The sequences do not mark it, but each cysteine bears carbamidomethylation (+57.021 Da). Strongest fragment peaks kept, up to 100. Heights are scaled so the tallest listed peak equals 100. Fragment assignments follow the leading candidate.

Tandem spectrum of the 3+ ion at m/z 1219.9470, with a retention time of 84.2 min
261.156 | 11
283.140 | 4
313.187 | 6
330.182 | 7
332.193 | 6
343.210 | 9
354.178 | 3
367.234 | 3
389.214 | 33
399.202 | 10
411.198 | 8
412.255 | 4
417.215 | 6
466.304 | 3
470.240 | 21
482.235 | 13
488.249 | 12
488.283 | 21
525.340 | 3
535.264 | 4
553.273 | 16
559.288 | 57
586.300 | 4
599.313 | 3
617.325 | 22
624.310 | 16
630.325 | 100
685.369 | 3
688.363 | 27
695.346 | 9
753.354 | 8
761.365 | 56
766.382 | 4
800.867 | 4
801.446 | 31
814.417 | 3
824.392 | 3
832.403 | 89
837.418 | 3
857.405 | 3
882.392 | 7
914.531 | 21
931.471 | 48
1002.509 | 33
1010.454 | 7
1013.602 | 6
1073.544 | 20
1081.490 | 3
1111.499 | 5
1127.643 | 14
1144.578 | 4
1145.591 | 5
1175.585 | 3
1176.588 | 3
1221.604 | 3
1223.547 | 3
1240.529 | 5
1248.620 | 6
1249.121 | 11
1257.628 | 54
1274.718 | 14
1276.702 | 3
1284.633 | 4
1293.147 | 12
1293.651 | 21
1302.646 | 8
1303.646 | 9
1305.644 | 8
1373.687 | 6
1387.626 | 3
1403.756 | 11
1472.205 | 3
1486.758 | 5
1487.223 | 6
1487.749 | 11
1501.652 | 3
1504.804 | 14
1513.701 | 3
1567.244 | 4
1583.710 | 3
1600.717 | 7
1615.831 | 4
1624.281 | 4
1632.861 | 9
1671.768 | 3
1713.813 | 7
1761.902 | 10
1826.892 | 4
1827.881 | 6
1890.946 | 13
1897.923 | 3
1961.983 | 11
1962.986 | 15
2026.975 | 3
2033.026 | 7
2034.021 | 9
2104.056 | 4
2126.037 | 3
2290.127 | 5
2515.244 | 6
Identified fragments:
m/z 261.16: y2 +NK
m/z 332.19: y3 +A
m/z 389.21: y4 +G
m/z 488.28: y5 +V
m/z 617.33: y6 +E
m/z 688.36: y7 +A
m/z 801.45: y8 +L
m/z 914.53: y9 +I
m/z 1013.60: y10 +V
m/z 1127.64: y11 +N
m/z 1274.72: y12 +F
m/z 1403.76: y13 +E
m/z 1504.80: y14 +T
m/z 1632.86: y15 +Q
m/z 1761.90: y16 +E
m/z 1890.95: y17 +E
m/z 1961.98: y18 +A
m/z 2033.03: y19 +A
m/z 2104.06: y20 +A
m/z 1257.63: y26(2+)
m/z 1293.15: y27(2+) +A
m/z 330.18: b3 +(+26.02)-FGV
m/z 417.22: b4 +S
m/z 488.25: b5 +A
m/z 559.29: b6 +A
m/z 630.33: b7 +A
m/z 761.37: b8 +M
m/z 832.40: b9 +A
m/z 931.47: b10 +V
m/z 1002.51: b11 +A
m/z 1073.54: b12 +A
m/z 1144.58: b13 +A
m/z 599.31: y6-H2O
m/z 1615.83: y15-NH3
m/z 1248.62: y26-H2O(2+)
m/z 1249.12: y26-NH3(2+)
m/z 1284.63: y27-NH3(2+)
m/z 399.20: b4-H2O
m/z 470.24: b5-H2O
m/z 283.14: int(PGAG)
m/z 313.19: int(AVAA)
m/z 411.20: int(PGAGGA)
m/z 1145.59: b13 isotope
m/z 1293.65: y27(2+) isotope
m/z 1962.99: y18 isotope
m/z 2034.02: y19 isotope
Top candidate: (+26.02)-FGVSAAAMAVAAAPGAGGAAAAEEQTEFNVILAEVGANK
Match probability: 90%
Mods: an acetaldehyde adduct on the N-terminus
Monoisotopic mass: 3656.8145 Da
Bond coverage: 30 of 38
Measured neutral mass: 3656.819 Da
Stretches of unproven order: F1-V3, P14-A19, N38-K39

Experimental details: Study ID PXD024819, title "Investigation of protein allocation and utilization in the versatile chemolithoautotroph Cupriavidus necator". Sample: Cupriavidus necator H16. Sample conditions: strain: H16 (DSM 428); genome: GCA_000009285.2; material: whole cells; setting: chemostat steady state; medium: minimal medium, ammonium limitation (fructose carbon source); dilution rate: 0.25 per hour. The enzyme used for digestion was trypsin. The instrument was Q Exactive HF, and the fragmentation method was HCD.